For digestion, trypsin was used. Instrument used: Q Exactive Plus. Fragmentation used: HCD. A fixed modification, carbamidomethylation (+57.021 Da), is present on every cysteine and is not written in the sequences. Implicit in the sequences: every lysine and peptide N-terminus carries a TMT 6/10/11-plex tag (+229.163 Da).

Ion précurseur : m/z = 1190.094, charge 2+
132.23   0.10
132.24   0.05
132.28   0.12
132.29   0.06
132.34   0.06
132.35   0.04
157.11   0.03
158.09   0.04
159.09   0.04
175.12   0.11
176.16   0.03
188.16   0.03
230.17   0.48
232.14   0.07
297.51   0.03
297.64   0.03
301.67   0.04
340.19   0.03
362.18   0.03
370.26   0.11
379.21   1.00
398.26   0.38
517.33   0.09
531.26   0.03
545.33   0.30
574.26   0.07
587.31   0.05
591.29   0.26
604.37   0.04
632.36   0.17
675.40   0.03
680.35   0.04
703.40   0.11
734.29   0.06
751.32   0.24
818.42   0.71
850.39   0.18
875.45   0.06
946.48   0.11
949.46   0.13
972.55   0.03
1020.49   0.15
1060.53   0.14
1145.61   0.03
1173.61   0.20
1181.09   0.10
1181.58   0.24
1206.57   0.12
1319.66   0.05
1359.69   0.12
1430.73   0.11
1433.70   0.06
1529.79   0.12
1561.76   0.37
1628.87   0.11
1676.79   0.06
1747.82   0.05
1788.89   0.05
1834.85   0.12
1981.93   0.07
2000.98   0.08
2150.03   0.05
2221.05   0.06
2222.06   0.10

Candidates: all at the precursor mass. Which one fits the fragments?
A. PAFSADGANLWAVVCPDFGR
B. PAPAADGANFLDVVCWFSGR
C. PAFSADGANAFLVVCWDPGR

Option A. Looking at matched b and y ions, we get 31 for A, 4 for B and 17 for C.

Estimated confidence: secure
Explained peaks: 175.12 [y1] | 232.14 [y2] | 379.21 [y3] | 591.29 [y5] | 751.32 [y6] | 850.39 [y7] | 949.46 [y8] | 1020.49 [y9] | 1206.57 [y10] | 1319.66 [y11] | 1433.70 [y12] | 1561.76 [y14] | 1676.79 [y15] | 1747.82 [y16] | 1834.85 [y17] | 1981.93 [y18] | 398.26 [b2] | 545.33 [b3] | 632.36 [b4] | 703.40 [b5] | 818.42 [b6] | 875.45 [b7] | 946.48 [b8] | 1060.53 [b9] | 1173.61 [b10] | 1359.69 [b11] | 1430.73 [b12] | 1529.79 [b13] | 1628.87 [b14] | 1788.89 [b15] | 2000.98 [b17] | 157.11 [y1-18] | 158.09 [y1-17] | 362.18 [y3-17] | 574.26 [y5-17] | 734.29 [y6-17] | 370.26 [a2] | 517.33 [a3] | 604.37 [a4] | 675.40 [a5] | 1145.61 [a10] | 1181.09 [prec-18(2+)] | 1181.58 [prec-17(2+)] | 159.09 [immonium W] | 230.17 [intact tag]